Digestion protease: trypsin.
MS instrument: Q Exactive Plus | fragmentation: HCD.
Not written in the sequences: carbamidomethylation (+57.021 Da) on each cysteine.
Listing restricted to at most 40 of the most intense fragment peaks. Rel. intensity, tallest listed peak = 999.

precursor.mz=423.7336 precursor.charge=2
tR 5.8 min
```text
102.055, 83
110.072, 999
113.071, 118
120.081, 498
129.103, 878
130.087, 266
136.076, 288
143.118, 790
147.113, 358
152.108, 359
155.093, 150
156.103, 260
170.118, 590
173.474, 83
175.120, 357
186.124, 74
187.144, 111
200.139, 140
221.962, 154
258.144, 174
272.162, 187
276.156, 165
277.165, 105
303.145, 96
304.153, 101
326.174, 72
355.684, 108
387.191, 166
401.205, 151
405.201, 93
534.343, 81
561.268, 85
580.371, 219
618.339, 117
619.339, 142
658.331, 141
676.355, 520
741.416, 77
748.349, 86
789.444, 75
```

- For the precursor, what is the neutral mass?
  The expression (m/z − 1.00728) × 2 evaluates to 845.453 Da.

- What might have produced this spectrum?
  AGVK[hydroxyisobutyryl]EEK
Chance of being right: 90%
Close rivals: none close

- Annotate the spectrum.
  129.103 y1-18, 147.113 y1, 130.087 y1-17, 258.144 y2-18, 387.191 y3-18, 276.156 y2, 619.339 y4, 200.139 a3, 405.201 y3, 102.055 imm. E

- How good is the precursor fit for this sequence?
  A theoretical m/z of 423.7320 puts the error at +3.8 ppm.

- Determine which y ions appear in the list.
  y1, y2, y3 and y4.

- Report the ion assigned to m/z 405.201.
  The signal at m/z 405.201 corresponds to y3, namely the last 3 residues (EEK), charge 1+.

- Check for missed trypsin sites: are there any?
  Missed cleavages: none.